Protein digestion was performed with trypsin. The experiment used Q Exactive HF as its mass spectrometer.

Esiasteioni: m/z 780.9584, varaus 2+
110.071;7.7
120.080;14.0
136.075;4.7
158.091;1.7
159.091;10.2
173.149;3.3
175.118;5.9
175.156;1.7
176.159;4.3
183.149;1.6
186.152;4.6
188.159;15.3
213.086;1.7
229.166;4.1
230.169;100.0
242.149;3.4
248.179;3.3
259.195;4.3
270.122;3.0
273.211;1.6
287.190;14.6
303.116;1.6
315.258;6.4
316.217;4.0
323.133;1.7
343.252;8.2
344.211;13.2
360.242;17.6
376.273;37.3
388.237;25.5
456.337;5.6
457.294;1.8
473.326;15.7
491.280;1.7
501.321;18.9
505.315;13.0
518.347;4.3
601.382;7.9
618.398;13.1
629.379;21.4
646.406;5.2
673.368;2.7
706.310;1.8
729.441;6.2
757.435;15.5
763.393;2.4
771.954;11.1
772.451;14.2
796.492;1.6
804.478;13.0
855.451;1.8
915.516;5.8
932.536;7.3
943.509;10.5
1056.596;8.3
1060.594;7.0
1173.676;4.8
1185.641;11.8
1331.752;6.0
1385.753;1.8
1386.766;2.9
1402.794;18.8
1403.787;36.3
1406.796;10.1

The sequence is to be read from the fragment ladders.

The neutral mass calculated from the precursor m/z 780.9584 and charge 2+ is 1559.902 Da.

Series: y; read from: C-terminus; start: water plus a proton (19.018):
y1 376.273: +357.255 = K(+229.16)
y2 505.315: +129.042 = E
y3 618.398: +113.083 = L/I
y4 804.478: +186.080 = W
y5 932.536: +128.058 = Q
y6 1060.594: +128.058 = Q
y7 1173.676: +113.082 = L/I
From the end of the y ladder to the whole peptide (MH+): 387.23 = tentatively A + S, or G + T, after taking off the terminal +229.16, order unknown

The b ions, taken from the N-terminus, build up from a proton (1.007):
b1 287.190: +286.183 = G with the terminal +229.16
b2 388.237: +101.047 = T
b3 501.321: +113.084 = L/I
b4 629.379: +128.058 = Q
b5 757.435: +128.056 = Q
b6 943.509: +186.074 = W
b7 1056.596: +113.087 = L/I
b8 1185.641: +129.045 = E
The whole peptide (MH+ - H2O) lies 357.26 above the last b ion, matching K(+229.16)

The matching sequence is [TMT6plex]-GTLQQWLEK[TMT6plex], which has a calculated mass of 1559.908 Da. The ladders do not distinguish L from I.

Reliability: 99%
Labelled peaks: 376.273 y1, 505.315 y2, 618.398 y3, 804.478 y4, 932.536 y5, 1060.594 y6, 1173.676 y7, 287.190 b1, 388.237 b2, 501.321 b3, 629.379 b4, 757.435 b5, 943.509 b6, 1056.596 b7, 1185.641 b8, 915.516 y5-NH3, 259.195 a1, 360.242 a2, 473.326 a3, 601.382 a4, 729.441 a5, 771.954 prec-H2O++, 772.451 prec-NH3++, 242.149 internal LQ, 159.091 imm(W), 230.169 tag ion